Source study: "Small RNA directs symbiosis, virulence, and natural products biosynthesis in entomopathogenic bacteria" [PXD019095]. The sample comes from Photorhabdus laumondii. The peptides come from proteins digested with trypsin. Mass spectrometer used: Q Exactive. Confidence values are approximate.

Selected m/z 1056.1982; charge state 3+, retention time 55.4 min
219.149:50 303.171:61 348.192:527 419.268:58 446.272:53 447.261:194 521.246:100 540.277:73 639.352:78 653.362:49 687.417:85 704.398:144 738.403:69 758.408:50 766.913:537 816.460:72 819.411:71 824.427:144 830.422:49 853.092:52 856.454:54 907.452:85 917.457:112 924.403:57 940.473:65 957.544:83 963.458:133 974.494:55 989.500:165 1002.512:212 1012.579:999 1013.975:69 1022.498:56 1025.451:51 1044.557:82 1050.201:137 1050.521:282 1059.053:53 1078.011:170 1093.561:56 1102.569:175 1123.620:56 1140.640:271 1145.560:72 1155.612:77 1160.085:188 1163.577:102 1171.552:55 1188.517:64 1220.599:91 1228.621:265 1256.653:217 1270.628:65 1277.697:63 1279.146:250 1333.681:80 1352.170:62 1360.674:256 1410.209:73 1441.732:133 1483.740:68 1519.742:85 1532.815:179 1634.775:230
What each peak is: 1012.579 y9+, 766.913 y14++, 348.192 b3+, 1050.521 parent-H2O+++ iso1, 1140.640 y10+, 1228.621 y23++, 1360.674 y25++, 1279.146 y24++, 1634.775 b15+, 1002.512 y19++, 447.261 b4+, 1160.085 y22++, 1532.815 y14+, 1102.569 y21++, 1078.011 b20++, 989.500 y27+++, 824.427 y15++, 1050.201 parent-H2O+++, 963.458 b8+, 917.457 y17++, 1163.577 b10+, 1220.599 b11+, 687.417 y6+, 1519.742 b14+, 1333.681 b12+, 639.352 y11++, 1410.209 y26++, 1145.560 b10-H2O+, 816.460 y7+, 1013.975 b19++, 738.403 y13++, 1483.740 y27++, 940.473 y26+++, 1270.628 y24-NH3++, 1277.697 y11+, 1352.170 b25-H2O++, 419.268 a4+, 1093.561 y21-H2O++, 1123.620 y10-NH3+, 446.272 y4+, 1059.053 y20++, 758.408 y14-NH3++, 830.422 b7-H2O+
Assignment: SIFVYTHDSIGLGEDGPTHQPVEQLASLR
How sure: 0.99
Formula: C140H216N38O46
Monoisotopic mass: 3165.5731 Da
Error: -0.1 ppm
Intensity explained: 81%
Bonds covered: 20 of 28
Protein: Transketolase (tkt, A0A6L9JJE9)
Location: 455-483
Taxon: Photorhabdus laumondii
Observed mass: 3165.573 Da